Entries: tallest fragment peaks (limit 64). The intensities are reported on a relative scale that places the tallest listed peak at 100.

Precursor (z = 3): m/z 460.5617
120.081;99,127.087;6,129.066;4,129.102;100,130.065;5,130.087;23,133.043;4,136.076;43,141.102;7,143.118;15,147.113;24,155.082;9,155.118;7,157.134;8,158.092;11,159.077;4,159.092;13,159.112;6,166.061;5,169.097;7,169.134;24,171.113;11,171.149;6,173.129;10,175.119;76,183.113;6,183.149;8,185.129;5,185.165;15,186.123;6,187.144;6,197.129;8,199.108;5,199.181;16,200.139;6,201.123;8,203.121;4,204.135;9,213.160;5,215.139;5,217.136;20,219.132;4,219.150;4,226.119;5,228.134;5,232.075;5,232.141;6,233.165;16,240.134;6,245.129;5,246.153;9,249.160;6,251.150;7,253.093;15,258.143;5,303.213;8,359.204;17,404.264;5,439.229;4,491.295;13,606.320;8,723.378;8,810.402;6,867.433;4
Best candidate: FLHDGGFDSTKR, probability 99%
Molecular formula: C61H90N18O19
Calculated mass: 1378.6630 Da
Mass error: +0.2 ppm
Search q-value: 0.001
Source protein: C-type cytochrome (E4Q23_14145, A0ABX1TWZ3)
Protein positions: 330-341
Interpreted peaks: 175.119 = y1 | 303.213 = y2 | 404.264 = y3 | 491.295 = y4 | 246.153 = y4++ | 606.320 = y5 | 810.402 = y7 | 867.433 = y8 | 158.092 = y1-NH3 | 233.165 = a2 | 120.081 = imm. F

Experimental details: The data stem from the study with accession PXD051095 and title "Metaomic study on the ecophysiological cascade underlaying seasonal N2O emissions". The sample: organism: wastewater treatment plant microbial community; extract: total protein, tryptic peptides. The enzyme used for digestion was trypsin. MS2 spectra: HCD, acquired on Q Exactive Plus.